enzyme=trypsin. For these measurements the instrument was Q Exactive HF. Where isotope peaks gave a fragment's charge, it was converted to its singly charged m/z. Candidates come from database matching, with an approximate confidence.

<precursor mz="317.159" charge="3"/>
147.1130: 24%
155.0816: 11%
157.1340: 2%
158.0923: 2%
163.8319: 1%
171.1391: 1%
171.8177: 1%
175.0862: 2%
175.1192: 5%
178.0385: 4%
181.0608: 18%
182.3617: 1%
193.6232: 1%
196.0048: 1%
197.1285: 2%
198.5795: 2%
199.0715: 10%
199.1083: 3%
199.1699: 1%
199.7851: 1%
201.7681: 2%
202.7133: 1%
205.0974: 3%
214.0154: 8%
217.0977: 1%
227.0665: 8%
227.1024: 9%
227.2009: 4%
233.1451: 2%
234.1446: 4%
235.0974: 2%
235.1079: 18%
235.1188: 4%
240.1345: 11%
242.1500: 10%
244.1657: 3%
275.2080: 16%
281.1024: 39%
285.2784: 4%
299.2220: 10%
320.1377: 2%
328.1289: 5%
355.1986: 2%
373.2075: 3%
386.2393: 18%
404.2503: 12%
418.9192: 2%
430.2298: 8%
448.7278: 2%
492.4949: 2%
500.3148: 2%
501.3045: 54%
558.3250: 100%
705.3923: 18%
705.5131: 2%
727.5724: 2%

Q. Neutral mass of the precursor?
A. The calculation (m/z − 1.00728) × 3 returns 948.455 Da.

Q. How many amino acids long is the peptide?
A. 8 amino acid residues.

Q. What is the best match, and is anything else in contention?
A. EDFGPEKK
Estimated confidence: 0.99

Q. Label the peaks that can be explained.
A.
y5	558.33
y4	501.30
y1	147.11
y6	705.39
y3-H2O	386.24
y2	275.21
y3	404.25
GP internal	155.08
y4-H2O++	242.15
PE internal	227.10
b2-H2O	227.07
FG internal	205.10
PE-CO internal	199.11
PEK internal	355.20
y3-H2O++	193.62